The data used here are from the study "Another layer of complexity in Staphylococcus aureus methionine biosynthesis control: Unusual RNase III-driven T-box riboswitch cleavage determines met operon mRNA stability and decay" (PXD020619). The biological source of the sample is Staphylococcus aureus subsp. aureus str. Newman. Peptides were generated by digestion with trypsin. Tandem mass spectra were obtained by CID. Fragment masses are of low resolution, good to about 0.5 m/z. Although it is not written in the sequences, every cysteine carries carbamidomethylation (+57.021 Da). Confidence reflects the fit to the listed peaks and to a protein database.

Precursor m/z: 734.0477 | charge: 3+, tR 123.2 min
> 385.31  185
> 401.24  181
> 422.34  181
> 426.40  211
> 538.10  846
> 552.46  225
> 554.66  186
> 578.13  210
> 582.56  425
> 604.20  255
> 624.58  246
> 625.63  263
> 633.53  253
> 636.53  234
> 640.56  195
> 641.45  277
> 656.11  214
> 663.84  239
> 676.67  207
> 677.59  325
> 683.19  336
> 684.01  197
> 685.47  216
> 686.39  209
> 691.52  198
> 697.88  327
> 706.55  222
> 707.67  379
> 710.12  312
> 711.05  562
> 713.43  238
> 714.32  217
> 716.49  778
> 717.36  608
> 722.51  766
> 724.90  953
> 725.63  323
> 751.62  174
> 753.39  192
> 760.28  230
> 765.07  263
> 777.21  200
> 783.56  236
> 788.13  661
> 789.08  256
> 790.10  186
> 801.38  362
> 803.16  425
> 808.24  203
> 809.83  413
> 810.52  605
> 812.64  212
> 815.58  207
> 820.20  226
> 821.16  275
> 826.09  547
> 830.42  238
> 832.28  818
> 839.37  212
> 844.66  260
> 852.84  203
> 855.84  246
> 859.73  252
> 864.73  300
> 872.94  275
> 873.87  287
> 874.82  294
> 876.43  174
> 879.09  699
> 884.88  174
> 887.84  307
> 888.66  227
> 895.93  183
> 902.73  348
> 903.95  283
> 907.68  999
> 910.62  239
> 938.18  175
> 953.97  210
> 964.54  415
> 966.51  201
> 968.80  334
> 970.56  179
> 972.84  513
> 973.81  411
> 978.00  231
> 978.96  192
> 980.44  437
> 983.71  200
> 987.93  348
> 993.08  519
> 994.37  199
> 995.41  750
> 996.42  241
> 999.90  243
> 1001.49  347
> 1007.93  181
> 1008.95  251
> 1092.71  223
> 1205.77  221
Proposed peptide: VVAGVGVPQITAIYDCATEAR[+10.0083]
Confidence: 0.99
Modified residues: a heavy SILAC label on R21; Formula: C89[13C]6H156N22[15N]4O31S; Theoretical neutral mass: 2199.1233 Da; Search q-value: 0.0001; From protein: Inosine-5'-monophosphate dehydrogenase (guaB, P65169); Organism: Staphylococcus aureus; Precursor neutral mass: 2199.121 Da
Identified fragments: y3 at 385.31; b5 at 426.40; b7 at 582.56; y14(2+) at 809.83; y7 at 832.28; y15(2+) at 859.73; y16(2+) at 887.84; b19(2+) at 972.84; y8 at 995.41; y8 13C at 996.42; y19(2+) at 1001.49; b12 at 1092.71; b13 at 1205.77